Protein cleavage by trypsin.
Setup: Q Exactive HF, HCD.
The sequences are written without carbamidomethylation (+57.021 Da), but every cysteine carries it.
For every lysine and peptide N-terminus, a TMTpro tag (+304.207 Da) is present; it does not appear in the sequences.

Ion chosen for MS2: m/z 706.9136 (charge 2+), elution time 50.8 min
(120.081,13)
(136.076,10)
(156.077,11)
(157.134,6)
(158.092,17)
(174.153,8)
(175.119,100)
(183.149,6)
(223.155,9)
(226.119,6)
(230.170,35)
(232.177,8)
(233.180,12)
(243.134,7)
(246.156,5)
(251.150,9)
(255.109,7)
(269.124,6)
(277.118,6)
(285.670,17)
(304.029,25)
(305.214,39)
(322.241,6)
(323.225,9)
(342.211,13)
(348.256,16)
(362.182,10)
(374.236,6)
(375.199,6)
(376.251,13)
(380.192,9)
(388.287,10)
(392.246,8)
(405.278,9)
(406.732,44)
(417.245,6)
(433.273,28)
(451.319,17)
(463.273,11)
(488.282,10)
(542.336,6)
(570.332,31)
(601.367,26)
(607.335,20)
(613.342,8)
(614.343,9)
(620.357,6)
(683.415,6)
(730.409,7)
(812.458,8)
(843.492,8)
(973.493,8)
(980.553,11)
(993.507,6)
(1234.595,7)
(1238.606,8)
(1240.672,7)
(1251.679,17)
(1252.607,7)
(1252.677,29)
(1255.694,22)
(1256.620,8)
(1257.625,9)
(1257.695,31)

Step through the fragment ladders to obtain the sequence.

The precursor m/z of 706.9136 at charge 2+ translates to a neutral mass of 1411.813 Da.

y ladder as read from the C-terminus, with water plus a proton (19.018) as the base:
y1 175.119: +156.101 = R
y3 417.245: +242.126 = a gap consistent with E + L/I
y4 488.282: +71.037 = A
y5 601.367: +113.085 = L/I
y6 730.409: +129.042 = E
y7 843.492: +113.083 = L/I
y8 980.553: +137.061 = H
Interval from the last y ion to the full peptide (MH+): 432.27 = Q with the terminal +304.21

b ladder, read from the N-terminal end, beginning with a proton (1.007):
b1 433.273: +432.266 = Q with the terminal +304.21
b2 570.332: +137.059 = H
b3 683.415: +113.083 = L/I
b4 812.458: +129.043 = E

Sequence with mass gaps: QHLELA[242.126]R. I and L are not distinguished.

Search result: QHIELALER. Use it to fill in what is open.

242.126 Da is LE, whose residues add up to 242.127.
Its calculated mass is 1411.811 Da, and the precursor gives 1411.813.

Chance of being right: 99%
Ions assigned:
ion	m/z
y1-NH3	158.092
y1	175.119
intact tag	305.214
internal-HIE-H2O	362.182
internal-HIE	380.192
a1	405.278
b4^2	406.732
y3	417.245
b1	433.273
b5^2	463.273
y4	488.282
a2	542.336
b2	570.332
y5	601.367
b3	683.415
y6	730.409
b4	812.458
y7	843.492
y8	980.553